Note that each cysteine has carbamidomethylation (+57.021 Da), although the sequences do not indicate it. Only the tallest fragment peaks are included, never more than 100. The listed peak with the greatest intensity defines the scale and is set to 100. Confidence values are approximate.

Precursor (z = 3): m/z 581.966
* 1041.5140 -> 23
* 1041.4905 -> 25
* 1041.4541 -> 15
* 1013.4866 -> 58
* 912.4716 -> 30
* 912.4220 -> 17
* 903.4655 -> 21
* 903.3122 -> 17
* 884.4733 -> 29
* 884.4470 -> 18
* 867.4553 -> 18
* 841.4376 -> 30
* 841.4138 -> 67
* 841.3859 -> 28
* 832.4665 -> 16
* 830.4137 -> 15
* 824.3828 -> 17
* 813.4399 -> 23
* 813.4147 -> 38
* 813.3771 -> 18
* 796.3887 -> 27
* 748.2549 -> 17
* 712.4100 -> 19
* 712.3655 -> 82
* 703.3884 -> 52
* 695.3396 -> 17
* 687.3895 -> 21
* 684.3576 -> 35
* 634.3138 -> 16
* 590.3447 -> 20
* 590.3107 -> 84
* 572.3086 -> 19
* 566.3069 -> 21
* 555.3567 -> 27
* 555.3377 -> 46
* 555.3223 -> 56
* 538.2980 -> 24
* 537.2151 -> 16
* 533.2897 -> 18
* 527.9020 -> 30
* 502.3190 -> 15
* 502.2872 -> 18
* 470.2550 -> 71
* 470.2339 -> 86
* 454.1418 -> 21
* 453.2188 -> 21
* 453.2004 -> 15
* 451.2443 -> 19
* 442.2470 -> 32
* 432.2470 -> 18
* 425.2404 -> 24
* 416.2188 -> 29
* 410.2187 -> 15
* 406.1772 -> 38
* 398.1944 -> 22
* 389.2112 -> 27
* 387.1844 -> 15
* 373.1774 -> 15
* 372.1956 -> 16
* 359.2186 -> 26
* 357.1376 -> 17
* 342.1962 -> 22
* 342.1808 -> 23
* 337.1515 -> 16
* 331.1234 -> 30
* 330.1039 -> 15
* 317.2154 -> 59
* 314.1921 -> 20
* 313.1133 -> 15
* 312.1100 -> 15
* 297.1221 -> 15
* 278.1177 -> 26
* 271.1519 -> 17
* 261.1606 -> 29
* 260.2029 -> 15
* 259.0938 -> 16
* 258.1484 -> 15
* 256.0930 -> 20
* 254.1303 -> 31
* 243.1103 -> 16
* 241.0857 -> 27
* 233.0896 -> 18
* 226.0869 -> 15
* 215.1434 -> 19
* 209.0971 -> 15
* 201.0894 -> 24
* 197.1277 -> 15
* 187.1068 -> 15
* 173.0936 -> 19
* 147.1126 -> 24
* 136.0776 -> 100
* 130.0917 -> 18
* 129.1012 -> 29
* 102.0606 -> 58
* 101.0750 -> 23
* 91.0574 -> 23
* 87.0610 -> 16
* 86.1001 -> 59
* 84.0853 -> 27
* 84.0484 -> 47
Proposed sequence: RNAQIEEAELGTDGIK, high
Share of listed intensity explained: 35%; Cleavages seen: 12 of 15; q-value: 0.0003; Measured neutral mass: 1742.876 Da
Fragment matches:
mz,ion
129.1012,y1-18
136.0776,b2^2
147.1126,y1
258.1484,y5-18^2
271.1519,b2
314.1921,a3
317.2154,y3
331.1234,int GTDG
342.1808,b3
387.1844,int LGTD
432.2470,y4
442.2470,a4
453.2188,b4-17
470.2550,b4
533.2897,y5
566.3069,b5-17
572.3086,y6-18
590.3107,y6
695.3396,b6-17
703.3884,y7
712.3655,b6
813.4147,a7
824.3828,b7-17
841.4138,b7
903.4655,y9
912.4716,b8
1041.4905,b9

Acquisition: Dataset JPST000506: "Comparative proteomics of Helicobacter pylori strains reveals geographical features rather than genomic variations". Sample details: organism: Helicobacter pylori. For digestion, trypsin was used.